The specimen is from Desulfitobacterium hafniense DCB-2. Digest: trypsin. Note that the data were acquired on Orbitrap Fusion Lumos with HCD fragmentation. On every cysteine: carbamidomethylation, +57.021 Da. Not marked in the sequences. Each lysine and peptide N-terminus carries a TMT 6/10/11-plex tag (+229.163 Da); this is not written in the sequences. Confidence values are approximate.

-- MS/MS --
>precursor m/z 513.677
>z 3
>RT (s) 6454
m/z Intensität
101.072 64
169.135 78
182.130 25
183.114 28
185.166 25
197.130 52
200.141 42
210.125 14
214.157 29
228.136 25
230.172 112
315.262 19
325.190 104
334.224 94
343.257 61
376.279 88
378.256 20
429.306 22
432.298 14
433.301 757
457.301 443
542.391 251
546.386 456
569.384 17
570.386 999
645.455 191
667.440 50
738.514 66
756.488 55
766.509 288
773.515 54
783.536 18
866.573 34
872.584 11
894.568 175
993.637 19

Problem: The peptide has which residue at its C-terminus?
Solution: K (lysine).

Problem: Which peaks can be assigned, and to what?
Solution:
376.28	y1 +K
433.30	y2 +G
546.39	y3 +L
645.46	y4 +V
773.52	y5 +Q
872.58	y6 +V
343.26	b1 +L
457.30	b2 +N
570.39	b3 +I
667.44	b4 +P
766.51	b5 +V
894.57	b6 +Q
993.64	b7 +V
756.49	y5-NH3
315.26	a1
429.31	a2
542.39	a3
738.51	a5
866.57	a6
169.14	internal PV-CO
197.13	internal PV
200.14	internal NI-CO
228.14	internal NI
325.19	internal NIP
101.07	Imm-Q
230.17	cleaved tag

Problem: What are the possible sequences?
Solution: LNIPVQVLGK
Estimated probability: 99%
Not ruled out: n/a

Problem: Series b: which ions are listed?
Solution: b1, b2, b3, b4, b5, b6 and b7.

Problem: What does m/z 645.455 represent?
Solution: The ion y4 accounts for m/z 645.455: the last 4 residues (VLGK), charge 1+.